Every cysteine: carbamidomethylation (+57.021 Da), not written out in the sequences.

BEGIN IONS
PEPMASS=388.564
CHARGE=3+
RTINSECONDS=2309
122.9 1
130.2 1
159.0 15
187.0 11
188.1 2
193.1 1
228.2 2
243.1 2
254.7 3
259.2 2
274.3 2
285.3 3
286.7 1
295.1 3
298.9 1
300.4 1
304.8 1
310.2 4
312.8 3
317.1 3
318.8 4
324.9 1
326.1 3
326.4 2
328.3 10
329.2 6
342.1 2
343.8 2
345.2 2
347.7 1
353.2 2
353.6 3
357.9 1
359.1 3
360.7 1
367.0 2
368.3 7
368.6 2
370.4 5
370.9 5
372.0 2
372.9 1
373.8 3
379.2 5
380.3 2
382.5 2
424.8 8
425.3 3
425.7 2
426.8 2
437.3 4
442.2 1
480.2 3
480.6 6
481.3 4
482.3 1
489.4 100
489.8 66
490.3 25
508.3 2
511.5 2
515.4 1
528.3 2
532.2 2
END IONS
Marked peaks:
| m/z | ion |
|---|---|
| 274.3 | y2 |
| 424.8 | y7++ |
| 489.4 | y8++ |
| 187.0 | b2 |
| 159.0 | a2 |
Call: SVELVKAYVR
Conf.: high, 99%
Calculated monoisotopic mass: 1162.6710 Da
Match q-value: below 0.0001
From protein: D-tagatose-1,6-bisphosphate aldolase subunit GatZ (gatZ, Q8X7H4)
Precursor neutral mass: 1162.670 Da
Order taken from the database: S1-V2, L4-Y8, V9-R10

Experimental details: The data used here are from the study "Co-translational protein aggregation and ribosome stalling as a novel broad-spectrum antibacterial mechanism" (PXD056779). The material is from Escherichia coli. Conditions of this sample: material: cells. The protease here was trypsin. MS instrument: LTQ Orbitrap Elite. Low-resolution MS/MS; allow 0.5 m/z on fragment masses.